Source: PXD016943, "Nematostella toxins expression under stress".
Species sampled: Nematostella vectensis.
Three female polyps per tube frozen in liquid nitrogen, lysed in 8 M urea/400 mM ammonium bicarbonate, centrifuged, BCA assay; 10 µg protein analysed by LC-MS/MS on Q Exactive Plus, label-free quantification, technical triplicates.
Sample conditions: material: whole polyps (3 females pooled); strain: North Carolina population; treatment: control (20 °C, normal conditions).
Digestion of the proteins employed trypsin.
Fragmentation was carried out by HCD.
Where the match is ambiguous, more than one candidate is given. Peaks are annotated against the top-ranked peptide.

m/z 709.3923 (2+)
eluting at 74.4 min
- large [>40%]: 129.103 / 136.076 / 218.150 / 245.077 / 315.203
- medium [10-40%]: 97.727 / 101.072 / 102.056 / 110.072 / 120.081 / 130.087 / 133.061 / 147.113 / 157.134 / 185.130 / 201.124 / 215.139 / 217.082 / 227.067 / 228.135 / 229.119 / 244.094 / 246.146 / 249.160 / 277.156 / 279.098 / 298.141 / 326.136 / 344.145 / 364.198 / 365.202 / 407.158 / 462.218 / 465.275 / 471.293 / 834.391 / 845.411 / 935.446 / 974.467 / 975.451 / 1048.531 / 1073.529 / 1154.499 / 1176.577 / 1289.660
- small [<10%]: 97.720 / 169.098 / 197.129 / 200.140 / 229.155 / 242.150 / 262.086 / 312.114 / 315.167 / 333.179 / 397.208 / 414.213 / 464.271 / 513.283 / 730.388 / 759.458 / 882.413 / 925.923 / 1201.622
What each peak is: y1 at 147.11 | y2 at 218.15 | y3 at 333.18 | y4 at 462.22 | y7 at 834.39 | y8 at 935.45 | y9 at 1048.53 | y10 at 1176.58 | y11 at 1289.66 | y1-H2O at 129.10 | y1-NH3 at 130.09 | y2-H2O at 200.14 | y2-NH3 at 201.12 | y3-H2O at 315.17 | b6-NH3(2+) at 364.20 | imm. Q at 101.07 | imm. E at 102.06
Peptide candidates:
#1 KLQITC(cam)VIEDAK (99%)
Mods: carbamidomethylation on C6 | Formula: C61H108N16O20S | Precursor error: +3.8 ppm | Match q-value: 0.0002 | From protein: Elongation factor 1-delta (NEMVEDRAFT_v1g219557, A7SYL3) | Residues: 225-236 | Taxon: Nematostella vectensis | Precursor neutral mass: 1416.770 Da | Order not fixed by the main ion series: C6-I8
Likely also present: EDVVEDMQGVPAK [z=2] - b2 at 245.08 | y3 at 315.20 | b3 at 344.15 | y5 at 471.29 | y7 at 730.39 | y8 at 845.41 | y10 at 1073.53